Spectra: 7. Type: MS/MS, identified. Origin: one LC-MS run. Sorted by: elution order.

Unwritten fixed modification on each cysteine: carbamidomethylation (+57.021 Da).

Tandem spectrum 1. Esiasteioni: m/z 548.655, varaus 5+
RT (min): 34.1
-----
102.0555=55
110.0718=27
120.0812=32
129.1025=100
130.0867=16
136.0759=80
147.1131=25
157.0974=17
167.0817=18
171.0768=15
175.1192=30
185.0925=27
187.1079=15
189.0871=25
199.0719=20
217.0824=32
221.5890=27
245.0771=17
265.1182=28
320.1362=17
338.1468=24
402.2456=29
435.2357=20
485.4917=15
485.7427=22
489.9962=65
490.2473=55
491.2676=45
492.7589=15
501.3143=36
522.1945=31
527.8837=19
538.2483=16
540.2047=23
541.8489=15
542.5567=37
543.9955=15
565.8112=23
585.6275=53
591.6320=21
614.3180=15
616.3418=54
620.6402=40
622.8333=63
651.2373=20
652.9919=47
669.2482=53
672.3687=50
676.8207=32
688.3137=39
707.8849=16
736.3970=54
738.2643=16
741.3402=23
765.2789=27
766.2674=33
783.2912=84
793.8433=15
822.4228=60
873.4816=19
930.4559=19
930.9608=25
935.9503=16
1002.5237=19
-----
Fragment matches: a1 at 102.0555 | imm H at 110.0718 | int PS-CO at 157.0974 | int PS-H2O at 167.0817 | y1 at 175.1192 | int PS at 185.0925 | int SE-CO at 189.0871 | int SE-H2O at 199.0719 | int SE at 217.0824 | int DE at 245.0771 | b3-H2O at 320.1362 | b3 at 338.1468 | y3 at 402.2456 | y13^3 at 491.2676 | y8-H2O^2 at 492.7589 | y4 at 501.3143 | b5-H2O at 522.1945 | b5 at 540.2047 | y9^2 at 565.8112 | y16^3 at 591.6320 | y10-NH3^2 at 614.3180 | y5 at 616.3418 | y17^3 at 620.6402 | y10^2 at 622.8333 | b6-H2O at 651.2373 | y18^3 at 652.9919 | b6 at 669.2482 | y11^2 at 672.3687 | y12^2 at 707.8849 | y13^2 at 736.3970 | b7-H2O at 765.2789 | b7-NH3 at 766.2674 | b7 at 783.2912 | y15^2 at 822.4228 | y7 at 873.4816 | y17^2 at 930.4559 | y17^2 iso1 at 930.9608 | y8 at 1002.5237
Candidates, best first:
- EAHSDENPSEGDGAVNKEEKDVNLR | 99%

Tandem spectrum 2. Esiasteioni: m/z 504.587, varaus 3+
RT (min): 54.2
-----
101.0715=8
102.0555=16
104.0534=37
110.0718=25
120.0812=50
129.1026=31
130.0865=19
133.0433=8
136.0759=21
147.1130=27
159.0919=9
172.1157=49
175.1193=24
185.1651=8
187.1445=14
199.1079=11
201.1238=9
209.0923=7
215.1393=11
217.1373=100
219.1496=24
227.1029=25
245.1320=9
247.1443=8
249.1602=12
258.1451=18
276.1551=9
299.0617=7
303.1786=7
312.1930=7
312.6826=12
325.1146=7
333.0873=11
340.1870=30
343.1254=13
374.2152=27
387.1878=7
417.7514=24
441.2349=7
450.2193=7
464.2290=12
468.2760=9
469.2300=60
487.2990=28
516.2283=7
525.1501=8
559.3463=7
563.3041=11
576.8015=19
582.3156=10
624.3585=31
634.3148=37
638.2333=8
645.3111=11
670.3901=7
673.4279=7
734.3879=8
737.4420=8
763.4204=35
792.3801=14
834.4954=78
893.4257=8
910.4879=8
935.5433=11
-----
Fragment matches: imm M at 104.0534 | imm H at 110.0718 | imm C(cam) at 133.0433 | y1 at 175.1193 | int TP at 199.1079 | a2 at 217.1373 | b2 at 245.1320 | y3 at 303.1786 | int TPL at 312.1930 | y6^2 at 312.6826 | int N[+0.9840]GC at 333.0873 | y4 at 374.2152 | y8^2 at 417.7514 | y9^2 at 468.2760 | y5 at 487.2990 | y11^2 at 576.8015 | y6 at 624.3585 | y12^2 at 634.3148 | y7 at 737.4420 | y8 at 834.4954 | y9 at 935.5433
Candidates, best first:
- MLN[+0.9840]GCTPLHLAAGR | 99%
Another precursor seems to contribute: VFSIISSEK [z=2] - y1 at 147.1130 | b2 at 247.1443 | y2 at 276.1551 | y4 at 450.2193 | y5 at 563.3041 | y7 at 763.4204 | y8 at 910.4879

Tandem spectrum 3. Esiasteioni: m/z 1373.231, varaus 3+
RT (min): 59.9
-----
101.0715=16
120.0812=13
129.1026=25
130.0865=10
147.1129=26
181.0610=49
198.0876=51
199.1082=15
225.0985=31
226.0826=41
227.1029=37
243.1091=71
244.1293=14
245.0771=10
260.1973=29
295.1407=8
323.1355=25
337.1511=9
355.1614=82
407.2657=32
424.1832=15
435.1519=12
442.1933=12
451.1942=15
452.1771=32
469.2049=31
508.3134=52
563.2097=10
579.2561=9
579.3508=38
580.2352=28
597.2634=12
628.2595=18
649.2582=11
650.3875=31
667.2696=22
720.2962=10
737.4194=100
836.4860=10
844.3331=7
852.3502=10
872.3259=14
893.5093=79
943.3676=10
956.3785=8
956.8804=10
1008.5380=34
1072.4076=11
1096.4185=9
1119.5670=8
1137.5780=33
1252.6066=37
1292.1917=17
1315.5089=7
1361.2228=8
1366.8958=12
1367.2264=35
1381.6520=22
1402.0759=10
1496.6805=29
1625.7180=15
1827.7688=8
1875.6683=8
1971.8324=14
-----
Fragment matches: a1 at 101.0715 | imm F at 120.0812 | y1-H2O at 129.1026 | y1-NH3 at 130.0865 | y1 at 147.1129 | int PE-CO at 199.1082 | b2-H2O at 225.0985 | b2-NH3 at 226.0826 | int PE at 227.1029 | b2 at 243.1091 | int GVS at 244.1293 | int DE at 245.0771 | y2 at 260.1973 | b3-NH3 at 323.1355 | int PEQ-H2O at 337.1511 | int PEQ at 355.1614 | y3 at 407.2657 | int PEQS at 442.1933 | b4-H2O at 451.1942 | b4-NH3 at 452.1771 | b4 at 469.2049 | y4 at 508.3134 | b5-H2O at 579.2561 | y5 at 579.3508 | b5-NH3 at 580.2352 | b5 at 597.2634 | int PEQSAD at 628.2595 | y6 at 650.3875 | b6-NH3 at 667.2696 | y7 at 737.4194 | y8 at 836.4860 | b8-H2O at 852.3502 | y9 at 893.5093 | b17-H2O^2 at 956.3785 | b17-H2O^2 iso1 at 956.8804 | y10 at 1008.5380 | b10-H2O at 1096.4185 | y11-H2O at 1119.5670 | y11 at 1137.5780 | y12 at 1252.6066 | y36^3 at 1292.1917 | parent-H2O^3 at 1366.8958 | parent-NH3^3 at 1367.2264 | y13 at 1381.6520 | y26^2 at 1402.0759 | y14 at 1496.6805 | y15 at 1625.7180 | y17 at 1827.7688 | y19 at 1971.8324
Candidates, best first:
- QNPEQSADEDAEKNEEDSEGSSDEDEDEDGVSAATFLK at M+1 | 90%

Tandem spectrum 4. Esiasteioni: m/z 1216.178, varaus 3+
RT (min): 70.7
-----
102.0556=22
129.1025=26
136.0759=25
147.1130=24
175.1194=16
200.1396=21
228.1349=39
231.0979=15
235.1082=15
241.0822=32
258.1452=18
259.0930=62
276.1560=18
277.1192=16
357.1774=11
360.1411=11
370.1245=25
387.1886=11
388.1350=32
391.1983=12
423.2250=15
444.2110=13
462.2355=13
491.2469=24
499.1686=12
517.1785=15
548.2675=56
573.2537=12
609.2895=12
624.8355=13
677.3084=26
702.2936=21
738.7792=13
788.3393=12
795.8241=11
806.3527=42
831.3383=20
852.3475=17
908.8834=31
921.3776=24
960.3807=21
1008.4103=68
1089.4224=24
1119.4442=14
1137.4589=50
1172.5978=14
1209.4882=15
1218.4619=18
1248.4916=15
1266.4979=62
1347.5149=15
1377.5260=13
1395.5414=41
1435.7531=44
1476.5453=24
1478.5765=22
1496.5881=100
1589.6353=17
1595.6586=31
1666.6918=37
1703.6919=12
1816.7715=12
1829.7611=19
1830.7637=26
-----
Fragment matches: imm E at 102.0556 | y1-H2O at 129.1025 | imm Y at 136.0759 | y1 at 147.1130 | int IN-CO at 200.1396 | int IN at 228.1349 | int TE at 231.0979 | int YA at 235.1082 | int EE-H2O at 241.0822 | y2-H2O at 258.1452 | int EE at 259.0930 | y2 at 276.1560 | int EIN at 357.1774 | int TEE at 360.1411 | int EEE-H2O at 370.1245 | y3-NH3 at 387.1886 | int EEE at 388.1350 | int NIY at 391.1983 | b4 at 444.2110 | int NIYA at 462.2355 | y4 at 491.2469 | int EEEE at 517.1785 | y5 at 548.2675 | b5 at 573.2537 | y6 at 677.3084 | b6 at 702.2936 | b12^2 at 738.7792 | y7-H2O at 788.3393 | y7 at 806.3527 | b7 at 831.3383 | b14^2 at 852.3475 | b15^2 at 908.8834 | y8 at 921.3776 | b8 at 960.3807 | y9 at 1008.4103 | b9 at 1089.4224 | y10-H2O at 1119.4442 | y10 at 1137.4589 | b10 at 1218.4619 | y11-H2O at 1248.4916 | y11 at 1266.4979 | b11 at 1347.5149 | y12-H2O at 1377.5260 | y12 at 1395.5414 | b12 at 1476.5453 | y13-H2O at 1478.5765 | y13 at 1496.5881 | b13 at 1589.6353 | y14 at 1595.6586 | y15 at 1666.6918 | b14 at 1703.6919 | b15 at 1816.7715 | y16 at 1829.7611 | y16 iso1 at 1830.7637
Candidates, best first:
- GEKEEEEEEEEEINIYAVTEEESDEEGSQEK at M+1 | 90%

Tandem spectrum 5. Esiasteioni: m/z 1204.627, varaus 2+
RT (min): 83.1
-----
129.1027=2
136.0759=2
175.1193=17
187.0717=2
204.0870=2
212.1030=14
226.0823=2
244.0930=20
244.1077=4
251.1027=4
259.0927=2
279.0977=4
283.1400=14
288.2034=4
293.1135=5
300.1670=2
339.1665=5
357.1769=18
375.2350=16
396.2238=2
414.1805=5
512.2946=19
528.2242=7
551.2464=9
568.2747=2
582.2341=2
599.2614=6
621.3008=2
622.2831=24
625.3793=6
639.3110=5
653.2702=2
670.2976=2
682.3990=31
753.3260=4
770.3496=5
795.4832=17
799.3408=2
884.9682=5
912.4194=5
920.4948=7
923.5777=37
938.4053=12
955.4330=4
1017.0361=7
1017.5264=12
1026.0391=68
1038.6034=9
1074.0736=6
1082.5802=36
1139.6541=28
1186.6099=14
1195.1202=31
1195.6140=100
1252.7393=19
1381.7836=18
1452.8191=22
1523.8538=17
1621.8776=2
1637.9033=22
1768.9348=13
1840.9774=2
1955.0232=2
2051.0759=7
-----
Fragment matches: y1 at 175.1193 | int PN at 212.1030 | b2-H2O at 226.0823 | b2 at 244.0930 | int PNA at 283.1400 | y2 at 288.2034 | b3-H2O at 339.1665 | b3 at 357.1769 | y3 at 375.2350 | int LPNA at 396.2238 | int PNAM at 414.1805 | y4 at 512.2946 | int PNAMN at 528.2242 | b5-NH3 at 551.2464 | b5 at 568.2747 | int PNAMNA at 599.2614 | b6-H2O at 621.3008 | b6-NH3 at 622.2831 | y5 at 625.3793 | b6 at 639.3110 | y6 at 682.3990 | b7-NH3 at 753.3260 | b7 at 770.3496 | y7 at 795.4832 | y16^2 at 884.9682 | y17^2 at 920.4948 | y8 at 923.5777 | b9-NH3 at 938.4053 | b9 at 955.4330 | y19-H2O^2 at 1017.0361 | y19-NH3^2 at 1017.5264 | y19^2 at 1026.0391 | y9 at 1038.6034 | y20-NH3^2 at 1074.0736 | y20^2 at 1082.5802 | y10 at 1139.6541 | parent-H2O^2 at 1195.1202 | parent-NH3^2 at 1195.6140 | y11 at 1252.7393 | y12 at 1381.7836 | y13 at 1452.8191 | y14 at 1523.8538 | y15 at 1637.9033 | y16 at 1768.9348 | y19 at 2051.0759
Candidates, best first:
- QDLPNAMNAAEITDKLGLHSLR at M+1 | 90%

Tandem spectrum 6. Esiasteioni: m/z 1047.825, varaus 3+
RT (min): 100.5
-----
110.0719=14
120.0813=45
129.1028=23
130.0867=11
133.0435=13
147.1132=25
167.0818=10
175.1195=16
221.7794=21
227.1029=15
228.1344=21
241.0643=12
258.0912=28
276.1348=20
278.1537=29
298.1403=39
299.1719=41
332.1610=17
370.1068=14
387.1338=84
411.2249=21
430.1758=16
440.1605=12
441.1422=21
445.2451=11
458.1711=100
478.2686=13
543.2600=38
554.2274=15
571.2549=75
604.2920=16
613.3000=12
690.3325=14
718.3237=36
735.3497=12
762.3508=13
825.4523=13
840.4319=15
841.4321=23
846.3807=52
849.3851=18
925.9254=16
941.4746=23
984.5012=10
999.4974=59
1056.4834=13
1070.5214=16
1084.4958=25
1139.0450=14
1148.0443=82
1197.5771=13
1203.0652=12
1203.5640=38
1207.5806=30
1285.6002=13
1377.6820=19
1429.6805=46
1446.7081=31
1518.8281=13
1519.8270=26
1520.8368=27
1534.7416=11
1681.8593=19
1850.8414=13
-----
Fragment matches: imm H at 110.0719 | imm F at 120.0813 | y1-H2O at 129.1028 | y1-NH3 at 130.0867 | a1 at 133.0435 | y1 at 147.1132 | int PE at 227.1029 | b2 at 258.0912 | int FQ at 276.1348 | y2 at 278.1537 | int PEA at 298.1403 | int PSF at 332.1610 | b3 at 387.1338 | int PEAI at 411.2249 | a4 at 430.1758 | b4-H2O at 440.1605 | int PSFL at 445.2451 | b4 at 458.1711 | y4 at 478.2686 | a5 at 543.2600 | b5 at 571.2549 | y10^2 at 604.2920 | a6 at 690.3325 | b6 at 718.3237 | y7 at 840.4319 | y7 iso1 at 841.4321 | b7 at 846.3807 | y8 at 941.4746 | y9 at 1070.5214 | y10 at 1207.5806 | y12 at 1377.6820 | y13-H2O at 1446.7081
Candidates, best first:
- CPEAIFQPSFLGIESSGIHETTFNSIMK at M+1 | 90%

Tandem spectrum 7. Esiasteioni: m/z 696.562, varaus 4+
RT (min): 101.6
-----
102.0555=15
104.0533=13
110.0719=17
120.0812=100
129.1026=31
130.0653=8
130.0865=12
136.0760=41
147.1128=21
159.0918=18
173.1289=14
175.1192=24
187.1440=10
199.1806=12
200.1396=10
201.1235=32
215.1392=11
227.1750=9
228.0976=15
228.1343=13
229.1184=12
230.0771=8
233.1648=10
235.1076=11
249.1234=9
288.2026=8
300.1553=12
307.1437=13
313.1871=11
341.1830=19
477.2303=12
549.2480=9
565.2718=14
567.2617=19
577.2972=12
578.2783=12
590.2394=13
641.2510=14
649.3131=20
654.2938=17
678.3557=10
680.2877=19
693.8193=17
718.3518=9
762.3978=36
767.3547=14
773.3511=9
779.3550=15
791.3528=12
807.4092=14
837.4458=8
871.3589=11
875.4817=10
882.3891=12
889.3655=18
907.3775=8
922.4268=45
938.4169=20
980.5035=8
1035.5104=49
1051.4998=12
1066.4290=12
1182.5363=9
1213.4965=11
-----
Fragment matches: a1 at 102.0555 | imm M at 104.0533 | imm H at 110.0719 | imm F at 120.0812 | y1-H2O at 129.1026 | y1-NH3 at 130.0865 | imm Y at 136.0760 | y1 at 147.1128 | y2 at 307.1437 | y4-H2O at 549.2480 | y4 at 567.2617 | b6-H2O at 641.2510 | y5 at 654.2938 | y11^2 at 693.8193 | y12^2 at 767.3547 | y6-H2O at 773.3511 | y6 at 791.3528 | b8-H2O at 889.3655 | b8 at 907.3775 | y7 at 938.4169 | y8 at 1051.4998 | y9 at 1182.5363
Candidates, best first:
- EGNDKDFTLNDFGFMIFHSPYCK at M+1 | 85%
- EGNDKDFTLN[+0.9840]DFGFMIFHSPYCK | 5%

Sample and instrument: The sample comes from Homo sapiens. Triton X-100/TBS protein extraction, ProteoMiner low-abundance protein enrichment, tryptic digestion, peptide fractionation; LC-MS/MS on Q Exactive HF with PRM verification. Conditions of this sample: material: bladder tissue; method: LC-MS/MS, Q Exactive HF. Proteolytic enzyme: trypsin. MS/MS fragmentation: HCD.